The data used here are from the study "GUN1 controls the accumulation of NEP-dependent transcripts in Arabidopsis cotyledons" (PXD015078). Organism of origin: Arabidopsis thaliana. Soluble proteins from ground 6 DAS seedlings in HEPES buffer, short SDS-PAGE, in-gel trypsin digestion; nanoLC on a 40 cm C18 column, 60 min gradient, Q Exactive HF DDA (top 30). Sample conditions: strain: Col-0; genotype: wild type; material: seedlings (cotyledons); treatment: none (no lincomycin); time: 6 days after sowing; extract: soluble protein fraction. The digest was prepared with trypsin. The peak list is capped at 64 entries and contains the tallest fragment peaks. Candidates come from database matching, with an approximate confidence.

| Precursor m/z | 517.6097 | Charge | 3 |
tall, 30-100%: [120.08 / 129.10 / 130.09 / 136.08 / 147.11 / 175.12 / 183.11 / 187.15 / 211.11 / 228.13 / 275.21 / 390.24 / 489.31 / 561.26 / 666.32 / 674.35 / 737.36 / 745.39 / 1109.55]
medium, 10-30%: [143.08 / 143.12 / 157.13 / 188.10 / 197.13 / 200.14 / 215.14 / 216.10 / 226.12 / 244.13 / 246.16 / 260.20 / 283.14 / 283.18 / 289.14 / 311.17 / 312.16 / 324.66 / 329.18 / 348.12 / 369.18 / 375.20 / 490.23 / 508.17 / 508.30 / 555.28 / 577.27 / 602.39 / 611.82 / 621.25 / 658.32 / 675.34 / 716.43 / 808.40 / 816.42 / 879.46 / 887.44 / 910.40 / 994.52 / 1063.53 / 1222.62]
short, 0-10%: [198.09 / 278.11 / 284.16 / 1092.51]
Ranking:
  LNTLDS(fo)YNIVDKK [90%]
Modified residues: formylation on S6
Formula: C68H111N17O24
Intensity explained: 43%
Cleavages seen: 10 of 12
Observed mass: 1549.807 Da
Labelled peaks: y1-H2O = 129.10, y1-NH3 = 130.09, Imm-Y = 136.08, y1 = 147.11, a2 = 200.14, b2-NH3 = 211.11, b2 = 228.13, y2 = 275.21, b3-H2O = 311.17, b3-NH3 = 312.16, b3 = 329.18, y3 = 390.24, y4 = 489.31, int. DS(fo)YN = 508.17, y9 2+ = 555.28, y5 = 602.39, y10 2+ = 611.82, y6 = 716.43, y8 = 994.52, y9 = 1109.55, y10 = 1222.62